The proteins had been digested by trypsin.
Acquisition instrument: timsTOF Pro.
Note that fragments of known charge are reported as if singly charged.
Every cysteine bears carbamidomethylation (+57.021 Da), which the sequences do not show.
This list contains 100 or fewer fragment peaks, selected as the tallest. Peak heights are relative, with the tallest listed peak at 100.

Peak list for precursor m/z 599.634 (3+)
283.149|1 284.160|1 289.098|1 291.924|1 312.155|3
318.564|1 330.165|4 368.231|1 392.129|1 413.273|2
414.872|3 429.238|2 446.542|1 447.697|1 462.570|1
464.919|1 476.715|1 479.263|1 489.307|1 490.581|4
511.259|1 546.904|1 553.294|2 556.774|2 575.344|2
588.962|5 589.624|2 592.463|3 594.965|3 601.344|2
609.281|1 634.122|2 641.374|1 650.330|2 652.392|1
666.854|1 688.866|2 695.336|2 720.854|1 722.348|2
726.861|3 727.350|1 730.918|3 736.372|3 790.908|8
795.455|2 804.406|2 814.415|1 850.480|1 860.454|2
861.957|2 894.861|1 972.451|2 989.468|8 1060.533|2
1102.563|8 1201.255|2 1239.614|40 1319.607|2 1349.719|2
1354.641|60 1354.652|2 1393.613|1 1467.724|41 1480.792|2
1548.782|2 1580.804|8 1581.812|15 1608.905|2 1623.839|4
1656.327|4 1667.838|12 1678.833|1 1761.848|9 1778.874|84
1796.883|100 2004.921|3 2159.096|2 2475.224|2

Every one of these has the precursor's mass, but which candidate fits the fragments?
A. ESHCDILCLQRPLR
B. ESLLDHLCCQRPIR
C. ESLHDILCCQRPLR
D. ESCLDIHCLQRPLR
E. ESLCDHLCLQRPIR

ESLLDHLCCQRPIR, candidate B. Number of matched b and y ions: 3 for A, 10 for B, 8 for C, 3 for D and 5 for E.

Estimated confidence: high, 99%
Peak annotations:
p	1796.883
y10	1354.641
y11	1467.724
y9	1239.614
y12 isotope	1581.812
y13	1667.838
y7	989.468
y12	1580.804
y8	1102.563
y12++	790.908
b3	330.165
b3-H2O	312.155
y7-NH3	972.451
b6	695.336
y5-NH3	652.392
y3-NH3	368.231
int. LLDH	479.263